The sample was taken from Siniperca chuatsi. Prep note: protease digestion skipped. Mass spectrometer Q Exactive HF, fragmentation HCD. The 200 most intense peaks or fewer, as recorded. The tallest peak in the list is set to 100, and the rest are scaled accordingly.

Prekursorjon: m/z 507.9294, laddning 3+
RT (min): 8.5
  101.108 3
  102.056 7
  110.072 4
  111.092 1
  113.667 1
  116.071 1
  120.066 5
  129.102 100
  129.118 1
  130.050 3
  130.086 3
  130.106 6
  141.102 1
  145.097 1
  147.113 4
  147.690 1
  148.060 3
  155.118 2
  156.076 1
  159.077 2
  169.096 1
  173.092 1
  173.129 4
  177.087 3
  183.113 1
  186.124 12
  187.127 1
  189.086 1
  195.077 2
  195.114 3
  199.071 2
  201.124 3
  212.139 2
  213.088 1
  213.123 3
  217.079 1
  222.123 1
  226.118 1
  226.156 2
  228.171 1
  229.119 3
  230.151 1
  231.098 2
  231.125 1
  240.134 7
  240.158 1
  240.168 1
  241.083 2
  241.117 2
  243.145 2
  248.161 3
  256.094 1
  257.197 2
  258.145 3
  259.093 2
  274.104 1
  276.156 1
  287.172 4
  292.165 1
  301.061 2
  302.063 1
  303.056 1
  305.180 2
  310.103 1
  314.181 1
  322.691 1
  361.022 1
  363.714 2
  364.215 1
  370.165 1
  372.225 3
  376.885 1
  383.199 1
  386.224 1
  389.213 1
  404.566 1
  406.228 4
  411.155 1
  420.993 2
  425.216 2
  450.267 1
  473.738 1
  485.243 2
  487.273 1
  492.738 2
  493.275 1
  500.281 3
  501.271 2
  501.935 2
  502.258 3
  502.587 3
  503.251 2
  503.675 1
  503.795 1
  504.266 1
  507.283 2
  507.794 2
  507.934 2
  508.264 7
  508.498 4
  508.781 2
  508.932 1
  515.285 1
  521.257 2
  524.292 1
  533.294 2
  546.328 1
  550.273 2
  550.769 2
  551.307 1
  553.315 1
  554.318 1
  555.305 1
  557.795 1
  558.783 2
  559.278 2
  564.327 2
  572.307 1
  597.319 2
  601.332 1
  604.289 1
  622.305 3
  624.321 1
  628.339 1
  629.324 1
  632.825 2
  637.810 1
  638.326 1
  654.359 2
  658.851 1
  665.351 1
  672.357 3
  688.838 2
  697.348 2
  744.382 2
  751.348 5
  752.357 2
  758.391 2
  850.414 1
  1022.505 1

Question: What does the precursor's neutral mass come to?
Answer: Taking the proton mass 1.00728 off the m/z and then multiplying by 3 gives 1520.766 Da.

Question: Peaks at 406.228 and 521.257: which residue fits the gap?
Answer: With a residue mass of 115.027, aspartate (D) matches the gap of 115.029.

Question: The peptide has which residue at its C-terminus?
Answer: Threonine (T)

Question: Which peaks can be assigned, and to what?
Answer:
102.056 → y1-H2O+
240.134 → b2-H2O+
751.348 → y7+
120.066 → y1+
406.228 → y4+
287.172 → a3+
500.281 → b5+
502.258 → p-NH3+++
248.161 → y2+
622.305 → y6+
258.145 → b2+
101.108 → a1+
672.357 → b7+
507.934 → p+++
305.180 → y3+
501.271 → b10++
521.257 → y5+
558.783 → b11++
241.117 → b2-NH3+
501.935 → p-H2O+++
697.348 → y14++
632.825 → y13++
243.145 → int GGK
503.251 → y5-H2O+
654.359 → b7-H2O+
550.273 → b11-NH3++
752.357 → y7+ iso1
688.838 → y14-NH3++
314.181 → int GGKA
386.224 → b8++
850.414 → y8+
604.289 → y6-H2O+
624.321 → y13-NH3++
274.104 → int DTG
116.071 → y2-NH3++
553.315 → b6-H2O+
637.810 → b13++
230.151 → a2+
1022.505 → y10+
256.094 → int DTG-H2O

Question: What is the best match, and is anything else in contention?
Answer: KEGGKATVETDTGKT (0.99)

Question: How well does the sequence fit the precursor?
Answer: Theoretical m/z 507.9300; mass error -1.2 ppm.

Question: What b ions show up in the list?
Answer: b2, b5, b7, b8, b10, b11 and b13.